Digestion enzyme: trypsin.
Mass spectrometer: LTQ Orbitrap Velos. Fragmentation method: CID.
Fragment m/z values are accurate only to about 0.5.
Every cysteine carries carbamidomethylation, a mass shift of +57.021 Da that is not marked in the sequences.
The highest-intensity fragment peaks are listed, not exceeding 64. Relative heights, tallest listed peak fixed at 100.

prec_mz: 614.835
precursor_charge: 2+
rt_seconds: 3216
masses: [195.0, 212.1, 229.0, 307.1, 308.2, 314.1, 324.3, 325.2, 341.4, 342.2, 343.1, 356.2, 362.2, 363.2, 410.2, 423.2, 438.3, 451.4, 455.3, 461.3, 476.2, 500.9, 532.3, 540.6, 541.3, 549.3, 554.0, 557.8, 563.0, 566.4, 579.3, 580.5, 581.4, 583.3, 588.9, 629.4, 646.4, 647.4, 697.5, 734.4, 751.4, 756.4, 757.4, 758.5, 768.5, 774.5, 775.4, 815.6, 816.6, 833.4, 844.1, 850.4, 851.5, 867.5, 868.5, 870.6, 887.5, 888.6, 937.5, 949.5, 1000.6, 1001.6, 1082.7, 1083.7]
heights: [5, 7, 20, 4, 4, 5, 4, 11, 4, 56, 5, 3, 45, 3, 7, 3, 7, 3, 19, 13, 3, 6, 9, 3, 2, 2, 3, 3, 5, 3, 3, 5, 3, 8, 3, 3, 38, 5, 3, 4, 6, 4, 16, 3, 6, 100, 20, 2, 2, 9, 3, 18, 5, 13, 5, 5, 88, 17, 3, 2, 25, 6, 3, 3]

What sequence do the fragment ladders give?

The neutral mass calculated from the precursor m/z 614.835 and charge 2+ is 1227.655 Da.

y ions: C-terminus first, starting mass water plus a proton (19.018):
y 362.2: +343.2 = a gap of unknown composition
y 461.3: +99.1 = V
y 532.3: +71.0 = A
y 646.4: +114.1 = N
y 774.5: +128.1 = K/Q
y 887.5: +113.0 = L/I
y 1000.6: +113.1 = L/I
From: last y ion; to: whole peptide (MH+); difference: 228.1 = possibly D + L/I, or E + V, or M + P, or N + N

Here is the b series, read from the N-terminus and starting from a proton (1.007):
b2 229.0: +228.0 = possibly D + L/I, or E + V, or M + P, or N + N
b3 342.2: +113.2 = L/I
b4 455.3: +113.1 = L/I
b5 583.3: +128.0 = K/Q
b6 697.5: +114.2 = N
b7 768.5: +71.0 = A
b8 867.5: +99.0 = V
b10 1082.7: +215.2 = possibly K/Q + S, or N + T
Last b ion to MH+ minus water: 128.0 = K/Q

Putting the steps together: [228.0 Da]LL(K/Q)NAV[215.2 Da](K/Q). This is not a full sequence. I and L are not distinguished.

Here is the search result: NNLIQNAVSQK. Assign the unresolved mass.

- NN: calculated 228.086, observed 228.0
- SQ: calculated 215.091, observed 215.2
The peptide's calculated mass is 1227.657 Da.

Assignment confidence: 99%
Fragment annotation: 212.1 [b2-NH3]; 229.0 [b2]; 314.1 [a3]; 324.3 [b3-H2O]; 325.2 [b3-NH3]; 342.2 [b3]; 362.2 [y3]; 363.2 [y3+i]; 438.3 [b4-NH3]; 455.3 [b4]; 461.3 [y4]; 500.9 [y9(2+)]; 532.3 [y5]; 557.8 [y10(2+)]; 566.4 [b5-NH3]; 583.3 [b5]; 629.4 [y6-NH3]; 646.4 [y6]; 647.4 [y6+i]; 697.5 [b6]; 751.4 [b7-NH3]; 756.4 [y7-H2O]; 757.4 [y7-NH3]; 758.5 [y7-NH3+i]; 768.5 [b7]; 774.5 [y7]; 775.4 [y7+i]; 850.4 [b8-NH3]; 851.5 [b8-NH3+i]; 867.5 [b8]; 868.5 [b8+i]; 887.5 [y8]; 888.6 [y8+i]; 937.5 [b9-NH3]; 1000.6 [y9]; 1001.6 [y9+i]; 1082.7 [b10]